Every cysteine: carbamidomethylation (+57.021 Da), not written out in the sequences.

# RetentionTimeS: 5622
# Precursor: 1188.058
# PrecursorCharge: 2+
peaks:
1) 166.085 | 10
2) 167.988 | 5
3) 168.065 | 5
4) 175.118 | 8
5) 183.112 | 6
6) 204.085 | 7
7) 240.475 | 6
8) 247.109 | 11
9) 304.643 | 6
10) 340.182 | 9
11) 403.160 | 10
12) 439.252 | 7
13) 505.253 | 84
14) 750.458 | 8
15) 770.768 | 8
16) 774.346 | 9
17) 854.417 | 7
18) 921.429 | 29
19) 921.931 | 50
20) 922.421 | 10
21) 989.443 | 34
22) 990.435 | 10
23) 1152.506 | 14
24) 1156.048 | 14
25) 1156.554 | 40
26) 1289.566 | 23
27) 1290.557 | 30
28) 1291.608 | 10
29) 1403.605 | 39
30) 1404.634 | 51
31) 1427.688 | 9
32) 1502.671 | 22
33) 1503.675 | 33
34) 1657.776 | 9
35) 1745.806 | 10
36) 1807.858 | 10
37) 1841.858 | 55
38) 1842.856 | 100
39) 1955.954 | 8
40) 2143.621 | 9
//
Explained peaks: 175.118: y1 | 183.112: b2-CH4SO | 247.109: b2 | 340.182: internal LPE | 403.160: b4-H2O | 439.252: internal PELV | 505.253: y4 | 774.346: y7 | 921.429: y16++ | 921.931: y16++ M+1 | 989.443: y9 | 1152.506: y10 | 1156.048: p-CH4SO++ | 1289.566: y11 | 1403.605: y12 | 1502.671: y13 | 1503.675: y13 M+1 | 1841.858: y16 | 1842.856: y16 M+1
ID: VM[Oxidation]SSLPELVNHYSQGPDGLCR
Confidence: high, 99%
Lower-ranked matches: nothing close
Modified residues: oxidation on M2
Bond coverage: 10 of 20
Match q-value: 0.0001
Protein match: Tyrosine-protein kinase (MEDL_6393, A0A8S3Q462)
Species: Mytilus edulis
Precursor neutral mass: 2374.101 Da

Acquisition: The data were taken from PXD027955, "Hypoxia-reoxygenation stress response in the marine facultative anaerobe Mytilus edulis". The analysed material came from Mytilus edulis. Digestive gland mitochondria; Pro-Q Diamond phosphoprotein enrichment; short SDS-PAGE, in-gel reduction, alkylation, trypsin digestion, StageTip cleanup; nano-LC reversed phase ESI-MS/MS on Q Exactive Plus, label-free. Conditions of this sample: material: digestive gland mitochondria; extract: phosphoprotein enrichment; treatment: hypoxia-reoxygenation (10 min anoxia, 15 min reoxygenation). For digestion, trypsin was used.